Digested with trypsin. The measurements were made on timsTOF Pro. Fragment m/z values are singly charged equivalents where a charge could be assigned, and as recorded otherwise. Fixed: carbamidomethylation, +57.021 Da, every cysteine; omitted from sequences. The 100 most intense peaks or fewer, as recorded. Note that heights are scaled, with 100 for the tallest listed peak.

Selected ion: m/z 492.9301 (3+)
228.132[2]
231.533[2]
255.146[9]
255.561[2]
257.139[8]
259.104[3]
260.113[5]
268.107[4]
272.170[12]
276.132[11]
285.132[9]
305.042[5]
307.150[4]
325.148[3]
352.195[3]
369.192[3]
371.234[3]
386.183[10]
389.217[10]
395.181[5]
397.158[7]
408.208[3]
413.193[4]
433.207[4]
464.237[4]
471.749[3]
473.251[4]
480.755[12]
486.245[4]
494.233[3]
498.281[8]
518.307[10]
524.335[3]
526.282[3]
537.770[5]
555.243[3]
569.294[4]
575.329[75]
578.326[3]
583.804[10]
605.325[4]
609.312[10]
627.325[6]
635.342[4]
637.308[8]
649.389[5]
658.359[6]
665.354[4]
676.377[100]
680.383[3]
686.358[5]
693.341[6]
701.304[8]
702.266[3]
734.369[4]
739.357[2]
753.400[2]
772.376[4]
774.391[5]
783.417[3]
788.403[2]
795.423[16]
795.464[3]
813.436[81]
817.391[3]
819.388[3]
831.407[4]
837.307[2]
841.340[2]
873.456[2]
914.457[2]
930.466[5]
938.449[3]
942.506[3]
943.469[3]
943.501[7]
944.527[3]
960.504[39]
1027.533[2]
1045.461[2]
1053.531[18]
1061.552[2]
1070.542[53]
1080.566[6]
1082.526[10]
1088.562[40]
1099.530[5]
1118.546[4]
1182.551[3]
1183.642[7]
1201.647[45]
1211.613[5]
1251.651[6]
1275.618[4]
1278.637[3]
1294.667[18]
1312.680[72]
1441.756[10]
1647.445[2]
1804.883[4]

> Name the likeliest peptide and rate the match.
FQIQFHTGFVPR
Match confidence: 99%

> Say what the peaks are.
272.170: y2
518.307: y4
575.329: y5
676.377: y6
813.436: y7
960.504: y8
480.755: y8²⁺
1088.562: y9
1201.647: y10
665.354: y11²⁺
276.132: b2
389.217: b3
255.146: y2-NH3
658.359: y6-H2O
795.423: y7-H2O
943.469: y8-NH3
471.749: y8-H2O²⁺
1070.542: y9-H2O
1183.642: y10-H2O
1312.680: y11-NH3
259.104: b2-NH3
257.139: internal FH-CO
285.132: internal FH
386.183: internal FHT
413.193: internal QFH